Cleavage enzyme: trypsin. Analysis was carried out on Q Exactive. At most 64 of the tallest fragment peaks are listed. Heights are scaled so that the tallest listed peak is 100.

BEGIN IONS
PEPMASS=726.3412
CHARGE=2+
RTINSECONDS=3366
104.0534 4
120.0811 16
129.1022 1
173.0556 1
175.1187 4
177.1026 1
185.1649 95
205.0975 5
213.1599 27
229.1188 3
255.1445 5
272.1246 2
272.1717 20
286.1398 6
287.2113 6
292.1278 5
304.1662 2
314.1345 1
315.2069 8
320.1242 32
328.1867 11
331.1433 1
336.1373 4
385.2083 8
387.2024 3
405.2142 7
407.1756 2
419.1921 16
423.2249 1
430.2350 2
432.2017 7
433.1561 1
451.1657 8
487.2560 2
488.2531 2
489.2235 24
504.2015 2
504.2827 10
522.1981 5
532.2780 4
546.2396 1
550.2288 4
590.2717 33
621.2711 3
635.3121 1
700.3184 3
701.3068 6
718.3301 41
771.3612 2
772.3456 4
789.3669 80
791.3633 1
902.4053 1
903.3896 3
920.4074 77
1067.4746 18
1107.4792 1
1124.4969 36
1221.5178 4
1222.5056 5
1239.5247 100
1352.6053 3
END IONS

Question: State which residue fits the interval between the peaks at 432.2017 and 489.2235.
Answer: The step is 57.0218; glycine (G) has residue mass 57.0215 and matches it.

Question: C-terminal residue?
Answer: R (arginine).

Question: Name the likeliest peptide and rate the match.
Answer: VIDGFMAQTGC[+57.0215]PR (firm)

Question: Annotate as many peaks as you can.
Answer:
- y1 +R, 175.1187
- y2 +P, 272.1717
- y3 +C[+57.0215], 432.2017
- y4 +G, 489.2235
- y5 +T, 590.2717
- y6 +Q, 718.3301
- y7 +A, 789.3669
- y8 +M, 920.4074
- y9 +F, 1067.4746
- y10 +G, 1124.4969
- y11 +D, 1239.5247
- y12 +I, 1352.6053
- b2 +VI, 213.1599
- b3 +D, 328.1867
- b4 +G, 385.2083
- b5 +F, 532.2780
- y2-NH3, 255.1445
- y6-H2O, 700.3184
- y6-NH3, 701.3068
- y7-H2O, 771.3612
- y7-NH3, 772.3456
- y8-H2O, 902.4053
- y8-NH3, 903.3896
- y10-NH3, 1107.4792
- y11-H2O, 1221.5178
- y11-NH3, 1222.5056
- a2, 185.1649
- a5, 504.2827
- internal DG, 173.0556
- internal GF-CO, 177.1026
- internal GF, 205.0975
- internal ID, 229.1188
- internal IDG, 286.1398
- internal DGF, 320.1242
- internal MAQ, 331.1433
- internal GFM, 336.1373
- internal GFMA, 407.1756
- internal DGFM, 451.1657
- immonium M, 104.0534
- immonium F, 120.0811

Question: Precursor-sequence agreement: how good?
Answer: Referenced to the computed m/z of 726.3421, the error is -1.3 ppm.